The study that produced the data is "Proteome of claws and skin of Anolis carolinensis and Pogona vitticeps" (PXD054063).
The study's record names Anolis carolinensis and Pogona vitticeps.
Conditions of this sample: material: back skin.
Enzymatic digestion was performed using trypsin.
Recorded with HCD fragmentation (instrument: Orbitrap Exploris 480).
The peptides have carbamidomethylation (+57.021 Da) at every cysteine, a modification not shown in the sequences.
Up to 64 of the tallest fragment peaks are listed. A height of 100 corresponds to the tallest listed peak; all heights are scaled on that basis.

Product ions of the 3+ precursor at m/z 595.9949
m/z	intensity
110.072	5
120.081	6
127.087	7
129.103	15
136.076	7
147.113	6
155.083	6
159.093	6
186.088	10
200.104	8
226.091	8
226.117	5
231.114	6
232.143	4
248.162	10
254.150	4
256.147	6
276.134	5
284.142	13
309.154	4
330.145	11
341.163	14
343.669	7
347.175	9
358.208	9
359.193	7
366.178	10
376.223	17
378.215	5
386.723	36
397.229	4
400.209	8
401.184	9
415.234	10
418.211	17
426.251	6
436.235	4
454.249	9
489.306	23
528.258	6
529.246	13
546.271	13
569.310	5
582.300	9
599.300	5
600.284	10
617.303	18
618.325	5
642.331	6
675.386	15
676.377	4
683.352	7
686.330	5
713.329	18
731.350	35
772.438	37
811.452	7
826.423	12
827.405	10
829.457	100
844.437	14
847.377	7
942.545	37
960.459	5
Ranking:
* QFAAQANIIGPWIQTK: 0.99
Modified residues: none
Formula: C83H128N22O22
Calculated mass: 1784.9574 Da
Error: +3.1 ppm
Cleavages seen: 14 of 15
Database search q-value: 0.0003
From protein: Alpha-actinin-3 (ACTN3, A0A6J0V847)
Species: Pogona vitticeps
Residues whose order the peaks leave open: Q1-F2
Ion assignments: 147.113 y1+ | 248.162 y2+ | 376.223 y3+ | 489.306 y4+ | 675.386 y5+ | 772.438 y6+ | 386.723 y6++ | 829.457 y7+ | 415.234 y7++ | 942.545 y8+ | 276.134 b2+ | 347.175 b3+ | 418.211 b4+ | 546.271 b5+ | 617.303 b6+ | 731.350 b7+ | 844.437 b8+ | 129.103 y1-H2O+ | 358.208 y3-H2O+ | 359.193 y3-NH3+ | 811.452 y7-H2O+ | 676.377 y12-NH3++ | 330.145 b3-NH3+ | 401.184 b4-NH3+ | 528.258 b5-H2O+ | 529.246 b5-NH3+ | 599.300 b6-H2O+ | 600.284 b6-NH3+ | 826.423 b8-H2O+ | 827.405 b8-NH3+ | 127.087 internal-GP-CO | 155.083 internal-GP | 186.088 internal-AN | 200.104 internal-AQ | 256.147 internal-PW-CO | 284.142 internal-PW | 341.163 internal-GPW | 397.229 internal-PWI | 454.249 internal-IGPW | 120.081 F immonium | 159.093 W immonium